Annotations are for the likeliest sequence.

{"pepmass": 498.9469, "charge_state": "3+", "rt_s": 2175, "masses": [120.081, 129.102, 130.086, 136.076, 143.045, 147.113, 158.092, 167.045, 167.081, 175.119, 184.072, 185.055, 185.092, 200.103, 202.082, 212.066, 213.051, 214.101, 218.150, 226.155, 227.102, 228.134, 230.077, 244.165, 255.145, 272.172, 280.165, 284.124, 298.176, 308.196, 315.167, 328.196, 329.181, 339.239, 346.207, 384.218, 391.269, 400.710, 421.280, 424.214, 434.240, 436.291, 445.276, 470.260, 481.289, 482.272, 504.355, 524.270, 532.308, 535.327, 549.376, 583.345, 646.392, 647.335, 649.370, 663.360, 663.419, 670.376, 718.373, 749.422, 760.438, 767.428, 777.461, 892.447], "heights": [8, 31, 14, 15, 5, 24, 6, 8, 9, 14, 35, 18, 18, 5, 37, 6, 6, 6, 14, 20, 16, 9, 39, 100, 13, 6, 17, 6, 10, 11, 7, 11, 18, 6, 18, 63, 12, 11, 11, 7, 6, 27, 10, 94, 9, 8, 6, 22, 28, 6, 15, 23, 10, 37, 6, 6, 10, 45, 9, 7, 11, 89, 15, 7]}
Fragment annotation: y1 at 147.11; y2 at 244.17; y4 at 470.26; y5 at 583.35; y6 at 670.38; y7 at 767.43; y7++ at 384.22; y1-NH3 at 130.09; y7-H2O at 749.42; a1 at 129.10; int(PS-H2O) at 167.08; int(PS) at 185.09; int(ND-CO) at 202.08; int(PE) at 227.10; int(ND) at 230.08; int(PSL-H2O) at 280.17; int(PSL) at 298.18; int(PSLPE) at 524.27
Proposed peptide: (+43.01)-ITIKNDPSLPEPK
Posterior probability: 90%
Chemical formula: C66H111N17O22
Theoretical neutral mass: 1493.8090 Da
Error: +6.6 ppm
Protein match: Asparagine--tRNA ligase, cytoplasmic (NARS1, O43776)
Protein positions: 101-113
Organism: Homo sapiens
Measured neutral mass: 1493.819 Da
Further peaks fit a co-eluting peptide: KPPLLNNADSVQAK [z=3] - y2 at 218.15; b2 at 226.16; y3 at 346.21; b4 at 436.29; y4 at 445.28; y5 at 532.31; b5 at 549.38; y6 at 647.34; b6 at 663.42; y7 at 718.37; b7 at 777.46

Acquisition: The material is from Homo sapiens. Experimental condition: clinical group: histologically normal; time: adult; material: CD8+ T cells; extract: SDS-PAGE gel protein fractionation; method: gel fractionation, LTQ Orbitrap Elite; fraction: 12. Proteolysis: trypsin. Fragmentation | HCD.